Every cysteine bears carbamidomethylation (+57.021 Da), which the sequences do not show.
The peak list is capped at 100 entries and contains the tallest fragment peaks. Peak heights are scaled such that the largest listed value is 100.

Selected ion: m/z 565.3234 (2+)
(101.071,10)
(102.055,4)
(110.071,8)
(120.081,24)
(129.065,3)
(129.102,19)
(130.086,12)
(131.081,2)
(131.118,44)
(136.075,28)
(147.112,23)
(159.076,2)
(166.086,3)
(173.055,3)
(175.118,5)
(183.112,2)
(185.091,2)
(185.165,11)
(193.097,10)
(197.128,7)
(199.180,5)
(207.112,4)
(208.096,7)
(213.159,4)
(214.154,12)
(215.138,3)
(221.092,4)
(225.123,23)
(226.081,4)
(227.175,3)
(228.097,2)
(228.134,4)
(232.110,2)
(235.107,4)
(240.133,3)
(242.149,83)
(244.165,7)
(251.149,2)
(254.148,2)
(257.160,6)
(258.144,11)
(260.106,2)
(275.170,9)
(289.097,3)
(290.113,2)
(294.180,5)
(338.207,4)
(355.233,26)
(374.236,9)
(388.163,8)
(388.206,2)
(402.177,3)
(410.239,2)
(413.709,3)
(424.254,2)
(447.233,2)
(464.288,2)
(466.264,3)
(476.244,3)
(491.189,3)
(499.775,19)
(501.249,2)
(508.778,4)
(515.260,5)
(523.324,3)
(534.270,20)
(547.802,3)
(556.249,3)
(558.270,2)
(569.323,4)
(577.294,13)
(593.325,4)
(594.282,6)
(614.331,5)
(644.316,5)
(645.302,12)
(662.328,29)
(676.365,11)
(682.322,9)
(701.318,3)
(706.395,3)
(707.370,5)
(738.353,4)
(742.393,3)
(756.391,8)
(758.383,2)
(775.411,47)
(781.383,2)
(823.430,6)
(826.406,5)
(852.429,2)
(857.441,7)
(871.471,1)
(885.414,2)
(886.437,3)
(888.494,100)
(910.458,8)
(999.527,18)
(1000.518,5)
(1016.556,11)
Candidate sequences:
1. IQLLQCVQK - near certain, 99%
Elemental formula: C49H88N14O14S
Calculated mass: 1128.6325 Da
Precursor neutral mass: 1128.632 Da
Peak identities: 101.07 [immonium Q] | 129.10 [y1-H2O] | 130.09 [y1-NH3] | 147.11 [y1] | 199.18 [int LL-CO] | 214.15 [a2] | 225.12 [b2-NH3] | 227.18 [int LL] | 228.13 [int VQ] | 232.11 [int CV-CO] | 242.15 [b2] | 257.16 [y2-H2O] | 258.14 [y2-NH3] | 260.11 [int CV] | 275.17 [y2] | 289.10 [int QC] | 338.21 [b3-NH3] | 355.23 [b3] | 374.24 [y3] | 388.16 [int QCV] | 388.21 [y6^2] | 402.18 [int LQC] | 501.25 [int LQCV] | 508.78 [y8^2] | 515.26 [int LLQC] | 534.27 [y4] | 645.30 [y5-NH3] | 662.33 [y5] | 758.38 [y6-NH3] | 775.41 [y6] | 871.47 [y7-NH3] | 888.49 [y7] | 999.53 [y8-NH3] | 1016.56 [y8]

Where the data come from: Sample: Homo sapiens. Experimental condition: fraction: 02. The enzyme used for digestion was trypsin. Fragmented using HCD.